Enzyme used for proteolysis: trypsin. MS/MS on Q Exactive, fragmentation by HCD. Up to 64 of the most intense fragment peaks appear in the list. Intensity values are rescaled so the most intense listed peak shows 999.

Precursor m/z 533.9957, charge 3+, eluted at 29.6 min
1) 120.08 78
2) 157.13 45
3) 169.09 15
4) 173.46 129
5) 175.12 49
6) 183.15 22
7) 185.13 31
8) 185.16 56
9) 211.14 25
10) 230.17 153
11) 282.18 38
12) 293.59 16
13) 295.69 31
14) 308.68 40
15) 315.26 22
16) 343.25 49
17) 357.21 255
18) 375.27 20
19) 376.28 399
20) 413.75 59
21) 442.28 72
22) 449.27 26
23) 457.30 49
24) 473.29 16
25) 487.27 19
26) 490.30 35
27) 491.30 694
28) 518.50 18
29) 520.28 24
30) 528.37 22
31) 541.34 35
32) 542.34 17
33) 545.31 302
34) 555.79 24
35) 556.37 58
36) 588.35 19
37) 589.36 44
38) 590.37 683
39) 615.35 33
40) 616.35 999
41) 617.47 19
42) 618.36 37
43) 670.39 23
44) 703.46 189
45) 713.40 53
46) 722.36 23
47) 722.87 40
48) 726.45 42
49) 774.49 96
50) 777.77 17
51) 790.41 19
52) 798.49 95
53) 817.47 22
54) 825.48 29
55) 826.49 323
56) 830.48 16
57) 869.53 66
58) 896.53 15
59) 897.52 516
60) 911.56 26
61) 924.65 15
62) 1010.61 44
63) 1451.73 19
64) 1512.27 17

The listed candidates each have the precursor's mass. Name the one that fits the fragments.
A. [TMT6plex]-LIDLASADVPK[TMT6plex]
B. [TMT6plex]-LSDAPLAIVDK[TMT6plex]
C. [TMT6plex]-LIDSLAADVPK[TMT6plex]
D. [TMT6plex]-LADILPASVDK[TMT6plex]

The answer is [TMT6plex]-LSDAPLAIVDK[TMT6plex], option B. How many b and y ions match? 2 for A, 13 for B, 2 for C and 6 for D.

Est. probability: 0.99
Assigned peaks: 616.35: b4 | 491.30: y2 | 590.37: y3 | 897.52: b7 | 376.28: y1 | 826.49: b6 | 545.31: b3 | 703.46: y4 | 230.17: tag ion | 774.49: y5 | 798.49: a6 | 869.53: a7 | 713.40: b5 | 343.25: b1 | 157.13: int. LA-CO | 1010.61: b8 | 282.18: int. APL | 295.69: y3²⁺ | 185.13: int. LA | 211.14: int. PL | 183.15: int. PL-CO | 315.26: a1 | 588.35: a4 | 473.29: y2-H2O